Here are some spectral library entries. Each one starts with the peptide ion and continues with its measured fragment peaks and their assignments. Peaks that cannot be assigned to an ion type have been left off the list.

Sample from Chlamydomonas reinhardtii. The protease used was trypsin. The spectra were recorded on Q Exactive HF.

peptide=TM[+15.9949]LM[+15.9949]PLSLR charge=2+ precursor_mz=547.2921
```text
158.0928 [4.2] [y1-17]
175.1193 [29.9] [y1]
249.0913 [7.6] [b2]
288.2029 [5.7] [y2]
362.1725 [10.8] [b3]
375.2350 [12.5] [y3]
585.3741 [100.0] [y5]
668.4039 [13.0] [y6-64]
781.4915 [55.5] [y7-64]
845.4815 [10.8] [y7]
```
Est. probability: 99%